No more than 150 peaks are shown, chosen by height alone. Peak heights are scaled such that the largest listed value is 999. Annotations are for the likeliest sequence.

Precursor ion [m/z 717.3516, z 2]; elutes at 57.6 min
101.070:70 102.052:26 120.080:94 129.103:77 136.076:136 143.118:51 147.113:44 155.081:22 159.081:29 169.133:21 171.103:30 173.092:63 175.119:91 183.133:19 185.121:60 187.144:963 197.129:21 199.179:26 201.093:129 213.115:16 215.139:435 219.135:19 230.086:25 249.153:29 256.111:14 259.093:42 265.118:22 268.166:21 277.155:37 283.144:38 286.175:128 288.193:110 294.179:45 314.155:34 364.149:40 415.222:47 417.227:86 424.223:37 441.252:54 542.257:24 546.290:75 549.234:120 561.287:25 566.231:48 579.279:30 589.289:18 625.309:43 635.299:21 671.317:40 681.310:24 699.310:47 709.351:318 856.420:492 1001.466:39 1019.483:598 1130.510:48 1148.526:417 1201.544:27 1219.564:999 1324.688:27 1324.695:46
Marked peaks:
175.119 y1 +R
546.290 y4 +EEL
709.351 y5 +Y
856.420 y6 +F
1019.483 y7 +Y
1148.526 y8 +E
1219.564 y9 +A
215.139 b2 +TL
286.175 b3 +A
415.222 b4 +E
1001.466 y7-H2O
1130.510 y8-H2O
1201.544 y9-H2O
197.129 b2-H2O
268.166 b3-H2O
187.144 a2
259.093 internal EE
364.149 internal AEY
120.080 F immonium
136.076 Y immonium
Putative peptide: TLAEYFYEELR, 0.99
Mods: none | Error: +0.8 ppm | Matched intensity: 74% | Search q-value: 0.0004 | Stretches of unproven order: T1-L2, E8-L10

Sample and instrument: Peptides were generated by digestion with trypsin.